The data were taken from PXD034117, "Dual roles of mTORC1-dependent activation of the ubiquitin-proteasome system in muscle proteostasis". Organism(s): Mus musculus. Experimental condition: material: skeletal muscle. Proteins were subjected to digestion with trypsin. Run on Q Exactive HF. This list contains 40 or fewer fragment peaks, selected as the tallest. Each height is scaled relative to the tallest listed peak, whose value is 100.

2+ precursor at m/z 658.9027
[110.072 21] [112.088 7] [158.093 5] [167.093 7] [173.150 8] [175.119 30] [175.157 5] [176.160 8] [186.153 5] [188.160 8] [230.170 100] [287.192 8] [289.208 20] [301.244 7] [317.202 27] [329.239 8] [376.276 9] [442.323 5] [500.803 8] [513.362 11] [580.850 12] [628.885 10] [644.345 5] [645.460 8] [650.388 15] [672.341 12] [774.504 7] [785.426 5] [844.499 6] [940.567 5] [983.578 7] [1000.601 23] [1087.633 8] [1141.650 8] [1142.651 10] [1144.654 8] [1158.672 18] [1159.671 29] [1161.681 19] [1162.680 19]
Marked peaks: 175.119: y1 +R; 645.460: y3 +IK[+229.1629]; 774.504: y4 +E; 1000.601: y6 +PE; 500.803: y6++; 317.202: b1 +[+229.1629]-S; 672.341: b4 +PEE; 785.426: b5 +I; 158.093: y1-NH3; 983.578: y6-NH3; 289.208: a1; 644.345: a4; 650.388: precursor-NH3++; 112.088: imm(R-NH3); 230.170: whole tag
Possible peptides:
1) [+229.1629]-SPEEIK[+229.1629]R - 99%
PTMs: a TMT 6/10/11-plex tag on the N-terminus and a TMT 6/10/11-plex tag on K6; Chemical formula: C52[13C]8H103N13[15N]2O17; Calculated monoisotopic mass: 1315.7865 Da; Error: +3.3 ppm; Matched intensity: 52%; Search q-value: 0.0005; Source protein: 3-mercaptopyruvate sulfurtransferase (Mpst, Q99J99); Taxon: Mus musculus; Precursor neutral mass: 1315.791 Da; Order taken from the database: P2-E3